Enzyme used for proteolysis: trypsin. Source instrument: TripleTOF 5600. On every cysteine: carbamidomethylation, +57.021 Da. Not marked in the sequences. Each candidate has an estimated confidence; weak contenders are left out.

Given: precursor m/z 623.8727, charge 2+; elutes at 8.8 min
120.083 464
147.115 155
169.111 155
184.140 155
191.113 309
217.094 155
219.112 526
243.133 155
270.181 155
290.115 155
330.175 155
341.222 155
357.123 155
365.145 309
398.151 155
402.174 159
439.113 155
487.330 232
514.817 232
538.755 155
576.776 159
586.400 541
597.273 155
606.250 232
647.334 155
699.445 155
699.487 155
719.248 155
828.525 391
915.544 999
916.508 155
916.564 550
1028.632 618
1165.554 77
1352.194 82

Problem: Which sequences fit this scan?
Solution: AFISEIVGVIAK
Match confidence: 99%

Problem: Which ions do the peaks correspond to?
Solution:
* 915.54 = y9
* 1028.63 = y10
* 586.40 = y6
* 219.11 = b2
* 120.08 = imm(F)
* 828.53 = y8
* 487.33 = y5
* 514.82 = y10++
* 699.49 = y7
* 147.12 = y1
* 243.13 = int. EI
* 270.18 = int. IVG
* 341.22 = int. GVIA
* 916.51 = b9

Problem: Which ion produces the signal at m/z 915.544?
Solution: The ion at m/z 915.544 is y9, corresponding to the last 9 residues (SEIVGVIAK), charge 1+.

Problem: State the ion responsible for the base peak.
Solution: That peak, m/z 915.544, is y9: the last 9 residues (SEIVGVIAK), charge 1+.